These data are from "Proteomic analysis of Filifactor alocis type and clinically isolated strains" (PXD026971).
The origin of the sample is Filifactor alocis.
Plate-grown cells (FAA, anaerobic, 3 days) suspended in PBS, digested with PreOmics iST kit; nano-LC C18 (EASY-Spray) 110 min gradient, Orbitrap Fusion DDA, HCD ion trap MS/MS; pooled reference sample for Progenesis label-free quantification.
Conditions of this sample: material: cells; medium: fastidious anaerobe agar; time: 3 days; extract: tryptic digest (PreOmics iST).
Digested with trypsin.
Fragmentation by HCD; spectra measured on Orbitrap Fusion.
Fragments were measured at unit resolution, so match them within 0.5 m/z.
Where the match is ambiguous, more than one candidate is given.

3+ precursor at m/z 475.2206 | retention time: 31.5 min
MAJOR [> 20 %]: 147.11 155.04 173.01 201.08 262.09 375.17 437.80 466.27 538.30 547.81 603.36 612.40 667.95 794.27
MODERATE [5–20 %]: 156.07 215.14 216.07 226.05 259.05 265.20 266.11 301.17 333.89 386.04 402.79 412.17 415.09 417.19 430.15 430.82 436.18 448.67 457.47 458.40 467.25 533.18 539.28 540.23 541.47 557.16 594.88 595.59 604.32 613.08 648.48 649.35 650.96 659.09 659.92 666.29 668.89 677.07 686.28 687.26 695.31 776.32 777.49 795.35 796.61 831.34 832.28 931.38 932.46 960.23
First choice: AEEYHQQYLDK - 99%
Mods: none
Chemical formula: C63H90N16O22
Calculated mass: 1422.6416 Da
Share of listed intensity explained: 54%
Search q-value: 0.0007
Protein: Multifunctional fusion protein (msrB, D6GT56)
Location: 135-145
Protein's organism: Filifactor alocis
Observed mass: 1422.640 Da
Order not shown by the fragments: none
Marked peaks:
ion	m/z
a2	173.01
y7 2+	466.27
y9-H2O 2+	603.36
y1	147.11
y2	262.09
y8 2+	547.81
y10-H2O 2+	667.95
b2	201.08
y6	794.27
y3	375.17
y4	538.30
y9 2+	612.40
y10 2+	677.07
y7	931.38
y6 M+1	795.35
y5	666.29
y7 M+1	932.46
y4 M+1	539.28
y5 2+	333.89